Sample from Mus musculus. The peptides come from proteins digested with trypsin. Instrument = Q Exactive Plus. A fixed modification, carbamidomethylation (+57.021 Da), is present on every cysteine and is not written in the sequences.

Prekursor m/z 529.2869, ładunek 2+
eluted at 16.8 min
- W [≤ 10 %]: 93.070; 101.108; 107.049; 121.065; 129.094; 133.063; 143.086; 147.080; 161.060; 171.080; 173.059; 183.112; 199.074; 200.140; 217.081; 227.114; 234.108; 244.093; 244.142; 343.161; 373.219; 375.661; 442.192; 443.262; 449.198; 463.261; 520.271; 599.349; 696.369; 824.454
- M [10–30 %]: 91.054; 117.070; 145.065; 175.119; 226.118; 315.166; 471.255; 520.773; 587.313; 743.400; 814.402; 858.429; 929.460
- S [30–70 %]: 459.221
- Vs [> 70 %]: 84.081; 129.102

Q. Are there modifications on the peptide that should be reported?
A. No modifications to list.

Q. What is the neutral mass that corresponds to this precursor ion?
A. Mass (neutral) 1056.559 Da, computed as (m/z − 1.00728) × 2.

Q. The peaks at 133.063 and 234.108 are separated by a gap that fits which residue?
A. A residue mass of 101.048, that of threonine (T), matches the observed gap of 101.045.

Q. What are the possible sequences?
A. KADGVKPQTN (secure)

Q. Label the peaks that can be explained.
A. 84.08: imm(K-NH3), 459.22: y_4, 315.17: b_3, 471.26: b_5, 929.46: y_9, 587.31: y_5, 858.43: y_8, 743.40: y_7, 520.77: parent-NH3^2, 234.11: y_2, 442.19: y_4-NH3, 599.35: b_6, 200.14: b_2, 217.08: y_2-NH3, 520.27: parent-H2O^2, 824.45: b_8, 183.11: b_2-NH3, 443.26: a_5, 101.11: a_1, 343.16: internal ADGV, 463.26: b_9^2, 244.09: internal ADG, 133.06: y_1

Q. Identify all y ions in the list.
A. y1, y2, y4, y5, y7, y8 and y9.

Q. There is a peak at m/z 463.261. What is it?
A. Peak m/z 463.261 -> b_9^2: the first 9 residues (KADGVKPQT), charge 2+.

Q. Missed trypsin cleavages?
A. 1; cleavage was missed after K1.

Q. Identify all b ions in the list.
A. b2, b3, b5, b6, b8 and b9.